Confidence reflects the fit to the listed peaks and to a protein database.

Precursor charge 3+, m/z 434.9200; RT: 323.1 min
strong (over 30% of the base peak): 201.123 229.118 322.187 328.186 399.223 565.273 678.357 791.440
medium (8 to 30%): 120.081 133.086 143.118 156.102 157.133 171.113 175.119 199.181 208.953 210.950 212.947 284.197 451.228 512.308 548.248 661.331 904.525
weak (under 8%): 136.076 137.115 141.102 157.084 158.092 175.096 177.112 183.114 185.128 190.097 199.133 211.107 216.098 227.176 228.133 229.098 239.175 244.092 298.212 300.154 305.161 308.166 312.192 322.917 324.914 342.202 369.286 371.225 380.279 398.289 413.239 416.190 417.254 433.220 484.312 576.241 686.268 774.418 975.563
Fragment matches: a2 (201.12) | b4 (399.22) | y4 (565.27) | y5 (678.36) | b3 (328.19) | y2 (322.19) | b2 (229.12) | y6 (791.44) | b5 (512.31) | y1 (175.12) | internal IVA (284.20) | imm(F) (120.08) | y3 (451.23) | y4-NH3 (548.25) | internal II-CO (199.18) | internal VA (171.11) | y7 (904.53) | y5-NH3 (661.33) | internal AI-CO (157.13) | internal VA-CO (143.12) | y2-NH3 (305.16) | internal AI (185.13) | y1-NH3 (158.09) | y8 (975.56) | internal II (227.18) | internal AII (298.21) | a5 (484.31) | internal NE (244.09) | internal LN (228.13) | y6-NH3 (774.42) | internal NE-CO (216.10) | y3-H2O (433.22) | b2-H2O (211.11)
Candidates, best first:
1. DIVAIILNEFR	0.99
PTMs: none | Calculated monoisotopic mass: 1301.7343 Da | Error: +2.9 ppm | Bond coverage: 9 of 10 | Protein: DNA primase large subunit (PRIM2, P49643) | Position in protein: 213-223 | Organism: Homo sapiens | Neutral mass: 1301.738 Da

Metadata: The sample is from Homo sapiens. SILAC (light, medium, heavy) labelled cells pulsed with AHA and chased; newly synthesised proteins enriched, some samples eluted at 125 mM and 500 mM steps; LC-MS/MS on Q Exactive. Sample conditions: material: cells. Protease: trypsin. The experiment used HCD for fragmentation.